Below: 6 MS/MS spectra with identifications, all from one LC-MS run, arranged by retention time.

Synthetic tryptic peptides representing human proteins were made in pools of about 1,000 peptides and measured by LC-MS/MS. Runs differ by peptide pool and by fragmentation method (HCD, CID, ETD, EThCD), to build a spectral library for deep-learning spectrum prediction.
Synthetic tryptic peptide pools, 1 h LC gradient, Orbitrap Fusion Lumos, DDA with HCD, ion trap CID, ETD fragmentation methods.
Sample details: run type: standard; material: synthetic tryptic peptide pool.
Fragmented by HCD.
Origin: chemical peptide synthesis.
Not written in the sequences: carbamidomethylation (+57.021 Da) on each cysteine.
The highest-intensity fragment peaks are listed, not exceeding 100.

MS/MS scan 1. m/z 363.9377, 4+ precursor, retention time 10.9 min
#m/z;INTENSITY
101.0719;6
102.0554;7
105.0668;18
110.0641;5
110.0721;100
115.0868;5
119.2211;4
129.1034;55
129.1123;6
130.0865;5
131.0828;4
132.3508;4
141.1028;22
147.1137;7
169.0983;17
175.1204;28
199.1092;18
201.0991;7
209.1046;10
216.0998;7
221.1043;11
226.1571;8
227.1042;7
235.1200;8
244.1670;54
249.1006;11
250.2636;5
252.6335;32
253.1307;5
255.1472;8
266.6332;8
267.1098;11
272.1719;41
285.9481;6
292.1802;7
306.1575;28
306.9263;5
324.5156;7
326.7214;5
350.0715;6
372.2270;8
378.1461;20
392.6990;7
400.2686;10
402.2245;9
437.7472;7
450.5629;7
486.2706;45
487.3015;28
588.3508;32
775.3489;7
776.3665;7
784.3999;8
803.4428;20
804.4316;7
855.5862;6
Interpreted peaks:
y1 +R: 175.1204
y2 +P: 272.1719
y3 +K: 400.2686
y4 +S: 487.3015
y5 +T: 588.3508
y7 +SQ: 803.4428
y7^2: 402.2245
y8^2 +A: 437.7472
y9^2 +P: 486.2706
y9^3: 324.5156
b2 +SQ: 216.0998
y2-17: 255.1472
PA-28 internal: 141.1028
PA internal: 169.0983
KP internal: 226.1571
HP internal: 235.1200
EH-18 internal: 249.1006
EH internal: 267.1098
HPA internal: 306.1575
imm Q: 101.0719
imm E: 102.0554
imm H: 110.0721
imm R: 129.1123
ID: SQEHPASQTSKPR (0.99)
Precursor error: +6.9 ppm; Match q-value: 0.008

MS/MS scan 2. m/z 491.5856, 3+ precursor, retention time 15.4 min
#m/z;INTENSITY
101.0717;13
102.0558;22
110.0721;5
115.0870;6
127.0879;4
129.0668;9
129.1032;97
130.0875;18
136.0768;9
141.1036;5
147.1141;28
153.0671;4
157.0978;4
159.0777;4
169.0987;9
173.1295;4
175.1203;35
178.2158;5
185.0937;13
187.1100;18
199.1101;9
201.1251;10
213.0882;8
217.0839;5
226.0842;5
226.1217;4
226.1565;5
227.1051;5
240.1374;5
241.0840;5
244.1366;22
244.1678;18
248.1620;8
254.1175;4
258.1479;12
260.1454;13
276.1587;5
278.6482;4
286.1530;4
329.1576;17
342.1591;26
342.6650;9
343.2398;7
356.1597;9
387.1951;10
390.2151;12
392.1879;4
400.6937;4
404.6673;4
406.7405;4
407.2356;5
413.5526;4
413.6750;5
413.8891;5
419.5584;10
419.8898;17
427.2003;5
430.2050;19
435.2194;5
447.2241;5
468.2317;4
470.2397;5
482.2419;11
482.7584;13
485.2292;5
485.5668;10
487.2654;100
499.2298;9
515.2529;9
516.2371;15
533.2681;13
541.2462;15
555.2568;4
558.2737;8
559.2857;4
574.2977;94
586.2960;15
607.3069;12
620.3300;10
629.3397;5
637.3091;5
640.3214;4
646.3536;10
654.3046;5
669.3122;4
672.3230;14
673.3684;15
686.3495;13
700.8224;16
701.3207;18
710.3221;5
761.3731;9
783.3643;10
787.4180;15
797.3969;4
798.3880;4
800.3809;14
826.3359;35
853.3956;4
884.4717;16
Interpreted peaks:
y1 +R: 175.1203
y3 +SQ: 390.2151
y4 +P: 487.2654
y4^2: 244.1366
y5 +S: 574.2977
y6 +V: 673.3684
y7 +N: 787.4180
y9^2 +NQ: 515.2529
y11^2 +PS: 607.3069
b2 +KM: 260.1454
b5 +PSN: 558.2737
b7 +QN: 800.3809
b7^2: 400.6937
y2-17: 286.1530
y4-17: 470.2397
y5-18^2: 278.6482
b4-17: 427.2003
b5-17: 541.2462
b6-17: 669.3122
b7-17: 783.3643
b7-17^2: 392.1879
b9-17^2: 485.2292
b10-18^2: 533.2681
imm Q: 101.0717
b5 13C: 559.2857
ID: KMPSNQNVSPSQR (0.99)
Precursor error: +10.0 ppm; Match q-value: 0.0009

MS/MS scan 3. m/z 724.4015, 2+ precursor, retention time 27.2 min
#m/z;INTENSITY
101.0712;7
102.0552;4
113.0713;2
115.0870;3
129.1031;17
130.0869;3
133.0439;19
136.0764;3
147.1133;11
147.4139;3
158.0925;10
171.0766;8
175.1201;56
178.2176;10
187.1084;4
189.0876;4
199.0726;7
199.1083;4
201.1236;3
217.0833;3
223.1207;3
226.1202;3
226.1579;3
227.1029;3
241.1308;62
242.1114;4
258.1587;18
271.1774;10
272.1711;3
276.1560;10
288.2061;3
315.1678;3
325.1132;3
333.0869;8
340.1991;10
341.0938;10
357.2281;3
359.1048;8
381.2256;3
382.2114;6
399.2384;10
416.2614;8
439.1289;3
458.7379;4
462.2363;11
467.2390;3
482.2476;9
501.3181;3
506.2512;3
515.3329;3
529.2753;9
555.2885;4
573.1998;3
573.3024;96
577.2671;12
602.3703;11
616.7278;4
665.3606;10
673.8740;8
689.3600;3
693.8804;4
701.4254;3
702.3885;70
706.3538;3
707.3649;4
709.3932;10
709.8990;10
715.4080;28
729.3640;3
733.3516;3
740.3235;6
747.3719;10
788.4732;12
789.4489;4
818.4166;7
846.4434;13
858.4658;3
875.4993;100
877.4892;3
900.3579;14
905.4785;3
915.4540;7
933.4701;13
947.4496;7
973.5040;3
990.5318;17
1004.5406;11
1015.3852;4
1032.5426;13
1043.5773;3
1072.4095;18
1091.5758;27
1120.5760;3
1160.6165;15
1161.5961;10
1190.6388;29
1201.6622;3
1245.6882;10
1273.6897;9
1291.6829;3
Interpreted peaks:
y1 +R: 175.1201
y2 +L: 288.2061
y3 +Q: 416.2614
y4 +V: 515.3329
y5 +S: 602.3703
y6 +V: 701.4254
y7 +S: 788.4732
y8 +S: 875.4993
y9 +D: 990.5318
y10 +T: 1091.5758
y11 +V: 1190.6388
y12^2 +R: 673.8740
b2 +TR: 258.1587
b3 +V: 357.2281
b5 +TD: 573.3024
b7 +SS: 747.3719
b8 +V: 846.4434
b9 +S: 933.4701
b9^2: 467.2390
b10 +V: 1032.5426
b11 +Q: 1160.6165
b12 +L: 1273.6897
y1-17: 158.0925
y2-17: 271.1774
y3-17: 399.2384
y8-17: 858.4658
y9-17: 973.5040
y12-17^2: 665.3606
b2-17: 241.1308
b3-17: 340.1991
b5-18: 555.2885
b7-18: 729.3640
b9-18: 915.4540
a9: 905.4785
a10: 1004.5406
a12: 1245.6882
p-18^2: 715.4080
SV internal: 187.1084
TD-28 internal: 189.0876
TD-18 internal: 199.0726
VT internal: 201.1236
TD internal: 217.0833
SVQ internal: 315.1678
imm Q: 101.0712
ID: TRVTDSSVSVQLR (0.99)
Precursor error: +6.5 ppm; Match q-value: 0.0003

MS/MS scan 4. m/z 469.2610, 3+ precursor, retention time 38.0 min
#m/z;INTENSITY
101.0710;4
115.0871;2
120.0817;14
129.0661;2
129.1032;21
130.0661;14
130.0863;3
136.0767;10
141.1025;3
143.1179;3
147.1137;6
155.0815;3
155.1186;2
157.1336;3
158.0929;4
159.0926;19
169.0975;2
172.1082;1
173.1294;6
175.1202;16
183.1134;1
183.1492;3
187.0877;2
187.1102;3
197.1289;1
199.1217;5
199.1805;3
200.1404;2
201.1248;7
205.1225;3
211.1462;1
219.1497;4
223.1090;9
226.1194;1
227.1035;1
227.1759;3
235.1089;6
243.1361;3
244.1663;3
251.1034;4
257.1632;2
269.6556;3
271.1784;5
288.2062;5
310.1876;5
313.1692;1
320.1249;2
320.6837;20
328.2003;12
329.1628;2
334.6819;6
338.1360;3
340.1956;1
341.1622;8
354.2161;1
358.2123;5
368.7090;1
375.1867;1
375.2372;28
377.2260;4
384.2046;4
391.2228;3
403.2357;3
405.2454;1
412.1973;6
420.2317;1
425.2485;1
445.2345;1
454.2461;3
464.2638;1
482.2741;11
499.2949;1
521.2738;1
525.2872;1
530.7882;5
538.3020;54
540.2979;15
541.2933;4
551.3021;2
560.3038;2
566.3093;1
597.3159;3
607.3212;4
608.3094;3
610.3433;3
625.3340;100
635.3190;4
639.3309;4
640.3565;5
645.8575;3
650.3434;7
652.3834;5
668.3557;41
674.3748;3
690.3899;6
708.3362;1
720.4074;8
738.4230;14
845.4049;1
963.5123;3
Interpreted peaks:
y1 +R: 175.1202
y2 +L: 288.2062
y3 +S: 375.2372
y4 +Y: 538.3020
y4^2: 269.6556
y5 +S: 625.3340
y5^2: 313.1692
y6 +L: 738.4230
b2 +GA: 129.0661
b3 +K: 257.1632
b4 +A: 328.2003
b5 +P: 425.2485
b6 +G: 482.2741
b7 +W: 668.3557
b7^2: 334.6819
b8^2 +L: 391.2228
y1-17: 158.0929
y2-17: 271.1784
y3-17: 358.2123
y4-17: 521.2738
y5-18: 607.3212
y5-17: 608.3094
y6-18: 720.4074
y7-17^2: 454.2461
y8-18: 963.5123
y9-18^2: 530.7882
y10-18^2: 566.3093
b3-18^2: 120.0817
b4-18: 310.1876
b6-18: 464.2638
b7-18: 650.3434
a2: 101.0710
a7: 640.3565
AP-28 internal: 141.1025
PG internal: 155.0815
AP internal: 169.0975
LS-28 internal: 173.1294
LS-18 internal: 183.1134
AK internal: 200.1404
LS internal: 201.1248
SY-28 internal: 223.1090
APG internal: 226.1194
SY internal: 251.1034
SYS-18 internal: 320.1249
SYS internal: 338.1360
PGW internal: 341.1622
KAPG internal: 354.2161
APGW internal: 412.1973
imm Y: 136.0767
imm W: 159.0926
ID: GAKAPGWLSYSLR (0.99)
Precursor error: +7.0 ppm; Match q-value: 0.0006

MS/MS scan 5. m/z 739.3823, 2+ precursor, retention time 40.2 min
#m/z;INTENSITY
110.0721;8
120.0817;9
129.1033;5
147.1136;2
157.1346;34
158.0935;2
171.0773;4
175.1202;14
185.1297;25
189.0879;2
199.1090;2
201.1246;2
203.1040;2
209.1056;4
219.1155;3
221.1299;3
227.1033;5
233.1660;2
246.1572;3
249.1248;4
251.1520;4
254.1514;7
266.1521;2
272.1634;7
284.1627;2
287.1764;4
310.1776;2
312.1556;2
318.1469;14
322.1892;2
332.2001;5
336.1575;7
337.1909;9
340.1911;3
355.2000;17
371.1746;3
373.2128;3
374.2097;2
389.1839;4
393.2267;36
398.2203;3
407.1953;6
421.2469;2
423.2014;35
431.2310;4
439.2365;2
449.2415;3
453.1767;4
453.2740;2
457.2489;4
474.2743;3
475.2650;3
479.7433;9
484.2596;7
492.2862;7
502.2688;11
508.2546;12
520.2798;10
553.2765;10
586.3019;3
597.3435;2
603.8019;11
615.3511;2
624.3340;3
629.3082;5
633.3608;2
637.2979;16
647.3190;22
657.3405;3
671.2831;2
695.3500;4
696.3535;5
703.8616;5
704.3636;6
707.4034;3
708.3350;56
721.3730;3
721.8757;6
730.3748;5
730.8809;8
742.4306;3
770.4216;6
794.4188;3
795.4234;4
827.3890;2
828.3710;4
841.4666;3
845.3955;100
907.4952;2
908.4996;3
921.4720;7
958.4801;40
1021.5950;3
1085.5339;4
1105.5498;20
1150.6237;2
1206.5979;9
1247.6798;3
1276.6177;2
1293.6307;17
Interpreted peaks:
y1 +R: 175.1202
y2 +A: 246.1572
y3 +F: 393.2267
y4 +D: 508.2546
y5 +E: 637.2979
y6 +A: 708.3350
y7 +H: 845.3955
y7^2: 423.2014
y8 +I: 958.4801
y8^2: 479.7433
y9 +F: 1105.5498
y9^2: 553.2765
y10 +T: 1206.5979
y10^2: 603.8019
y11 +S: 1293.6307
y11^2: 647.3190
y12^2 +L: 703.8616
b2 +AL: 185.1297
b3 +S: 272.1634
b4 +T: 373.2128
b5 +F: 520.2798
b6 +I: 633.3608
b7 +H: 770.4216
b8 +A: 841.4666
b10 +ED: 1085.5339
y1-17: 158.0935
y7-18: 827.3890
y7-17: 828.3710
y12-17^2: 695.3500
b3-18: 254.1514
b4-18: 355.2000
b5-18: 502.2688
b6-18: 615.3511
a2: 157.1346
a5: 492.2862
a7: 742.4306
p-18^2: 730.3748
ST-18 internal: 171.0773
ST internal: 189.0879
LS internal: 201.1246
HA internal: 209.1056
FA internal: 219.1155
TF-28 internal: 221.1299
TF internal: 249.1248
IH internal: 251.1520
STF-18 internal: 318.1469
IHA internal: 322.1892
STF internal: 336.1575
FIH internal: 398.2203
LSTF internal: 449.2415
HAED internal: 453.1767
imm H: 110.0721
imm F: 120.0817
y12^2 13C: 704.3636
p-18^2 13C: 730.8809
ID: ALSTFIHAEDFAR (0.99)
Precursor error: +9.4 ppm; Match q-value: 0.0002

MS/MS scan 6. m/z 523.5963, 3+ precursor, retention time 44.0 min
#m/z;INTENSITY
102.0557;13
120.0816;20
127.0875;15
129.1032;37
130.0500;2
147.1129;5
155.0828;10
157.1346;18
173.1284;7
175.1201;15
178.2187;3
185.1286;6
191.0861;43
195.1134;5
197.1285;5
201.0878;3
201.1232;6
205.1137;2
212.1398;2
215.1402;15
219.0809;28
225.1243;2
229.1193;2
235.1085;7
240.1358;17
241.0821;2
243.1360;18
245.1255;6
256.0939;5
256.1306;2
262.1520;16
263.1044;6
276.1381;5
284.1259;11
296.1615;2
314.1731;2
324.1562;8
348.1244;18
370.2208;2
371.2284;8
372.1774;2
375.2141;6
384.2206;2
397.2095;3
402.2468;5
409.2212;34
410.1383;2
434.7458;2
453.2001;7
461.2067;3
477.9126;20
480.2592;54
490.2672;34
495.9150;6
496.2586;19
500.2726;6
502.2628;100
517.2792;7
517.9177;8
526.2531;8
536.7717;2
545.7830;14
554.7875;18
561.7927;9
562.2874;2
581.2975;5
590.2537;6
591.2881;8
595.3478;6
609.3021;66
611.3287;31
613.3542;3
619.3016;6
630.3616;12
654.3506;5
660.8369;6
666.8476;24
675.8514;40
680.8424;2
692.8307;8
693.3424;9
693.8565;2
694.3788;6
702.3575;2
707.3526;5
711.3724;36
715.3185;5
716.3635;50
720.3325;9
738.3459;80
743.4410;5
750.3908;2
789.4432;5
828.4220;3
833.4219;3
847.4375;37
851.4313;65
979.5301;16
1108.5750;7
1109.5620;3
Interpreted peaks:
y1 +R: 175.1201
y2 +S: 262.1520
y3 +F: 409.2212
y3^2: 205.1137
y4 +A: 480.2592
y5 +E: 609.3021
y6 +E: 738.3459
y7 +L: 851.4313
y8 +K: 979.5301
y8^2: 490.2672
y9 +E: 1108.5750
y9^2: 554.7875
y10^2 +L: 611.3287
y11^2 +E: 675.8514
y12^2 +A: 711.3724
b2 +M[Oxidation]A: 219.0809
b3 +E: 348.1244
b4 +L: 461.2067
b5 +E: 590.2537
y2-17: 245.1255
y5-18: 591.2881
y6-18: 720.3325
y7-18: 833.4219
y9-18^2: 545.7830
y11-18^2: 666.8476
b2-64: 155.0828
b3-64: 284.1259
b4-64: 397.2095
b5-64: 526.2531
b6-64: 654.3506
a2: 191.0861
p-64^3: 502.2628
p-17^3: 517.9177
AE internal: 201.0878
EL-28 internal: 215.1402
EL-18 internal: 225.1243
FS internal: 235.1085
EL internal: 243.1360
AEL-18 internal: 296.1615
AEL internal: 314.1731
LEK internal: 371.2284
ELE internal: 372.1774
ELEK internal: 500.2726
imm E: 102.0557
imm F: 120.0816
y9 13C: 1109.5620
ID: M[Oxidation]AELEKLEEAFSR (0.99)
Precursor error: +7.6 ppm; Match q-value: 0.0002
Probably mixed in: DIKDENILIDLNR [z=3] - b2 229.1193, y3 402.2468, y4 517.2792, y5 630.3616, y6 743.4410, b7 828.4220